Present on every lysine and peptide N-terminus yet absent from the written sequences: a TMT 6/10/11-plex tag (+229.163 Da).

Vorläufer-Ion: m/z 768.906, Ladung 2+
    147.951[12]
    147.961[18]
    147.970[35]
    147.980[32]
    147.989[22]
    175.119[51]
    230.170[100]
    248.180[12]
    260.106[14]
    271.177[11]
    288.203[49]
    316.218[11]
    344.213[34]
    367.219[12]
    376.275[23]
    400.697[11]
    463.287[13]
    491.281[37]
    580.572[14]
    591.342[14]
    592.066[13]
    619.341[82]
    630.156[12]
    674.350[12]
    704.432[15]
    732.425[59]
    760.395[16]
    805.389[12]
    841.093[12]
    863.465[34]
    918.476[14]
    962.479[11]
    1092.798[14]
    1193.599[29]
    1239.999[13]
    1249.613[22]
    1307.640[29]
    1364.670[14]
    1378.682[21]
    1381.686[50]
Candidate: NFQIMQEELR
Match confidence: confident, 99%
Other possibilities: nothing close
PTMs: only the fixed ones
Molecular formula: C64[13C]4H110N17[15N]O20S
Monoisotopic mass: 1535.7969 Da
Bond coverage: 7 of 9
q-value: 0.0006
Neutral mass: 1535.797 Da
Order not fixed by the main ion series: Q6-E8
Fragment annotation:
y1 175.119
cleaved tag 230.170
internal-MQ 260.106
y2-NH3 271.177
y2 288.203
a1 316.218
b1 344.213
a2 463.287
b2 491.281
a3 591.342
b3 619.341
y5 674.350
a4 704.432
b4 732.425
p-NH3^2 760.395
y6 805.389
b5 863.465
y7 918.476
y9 1193.599
b8 1249.613

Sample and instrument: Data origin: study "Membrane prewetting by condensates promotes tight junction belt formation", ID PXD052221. Sample origin: Canis lupus familiaris. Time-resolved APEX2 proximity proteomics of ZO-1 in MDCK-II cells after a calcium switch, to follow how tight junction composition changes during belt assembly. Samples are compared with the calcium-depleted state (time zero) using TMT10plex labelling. The sample: strain: MDCK-II. Digestion protease: trypsin. Instrument = Orbitrap Fusion Lumos.